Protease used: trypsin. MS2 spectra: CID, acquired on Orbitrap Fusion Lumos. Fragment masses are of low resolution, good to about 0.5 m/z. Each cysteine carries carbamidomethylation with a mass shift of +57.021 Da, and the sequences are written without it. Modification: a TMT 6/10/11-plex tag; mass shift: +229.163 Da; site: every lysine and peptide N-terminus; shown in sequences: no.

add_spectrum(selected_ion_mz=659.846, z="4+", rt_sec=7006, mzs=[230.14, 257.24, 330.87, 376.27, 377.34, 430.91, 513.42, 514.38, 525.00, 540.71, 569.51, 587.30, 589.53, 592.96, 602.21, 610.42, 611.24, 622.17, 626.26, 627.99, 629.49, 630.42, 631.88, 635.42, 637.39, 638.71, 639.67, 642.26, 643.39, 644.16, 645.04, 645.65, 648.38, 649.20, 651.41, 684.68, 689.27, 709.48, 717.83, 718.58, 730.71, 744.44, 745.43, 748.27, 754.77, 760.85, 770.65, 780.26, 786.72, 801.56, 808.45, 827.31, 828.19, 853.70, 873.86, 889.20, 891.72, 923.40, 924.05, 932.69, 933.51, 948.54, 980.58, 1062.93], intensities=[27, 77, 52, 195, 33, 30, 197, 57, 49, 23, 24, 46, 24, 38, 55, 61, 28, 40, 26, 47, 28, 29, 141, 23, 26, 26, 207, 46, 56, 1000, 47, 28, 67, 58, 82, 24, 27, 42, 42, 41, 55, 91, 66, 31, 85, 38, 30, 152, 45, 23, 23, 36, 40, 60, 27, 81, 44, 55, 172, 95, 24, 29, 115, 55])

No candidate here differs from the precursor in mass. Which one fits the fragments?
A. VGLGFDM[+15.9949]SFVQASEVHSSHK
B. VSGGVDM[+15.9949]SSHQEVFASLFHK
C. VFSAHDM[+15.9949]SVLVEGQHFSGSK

B, which is VSGGVDM[+15.9949]SSHQEVFASLFHK. b and y ion matches: 8 for A, 22 for B and 10 for C.

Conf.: 99%
Fragment assignments: 376.27 (y1), 377.34 (y1 iso1), 513.42 (y2), 514.38 (y2 iso1), 629.49 (b5), 631.88 (y14+++), 744.44 (b6), 754.77 (b19+++), 780.26 (b13++), 889.20 (b15++), 932.69 (b16++)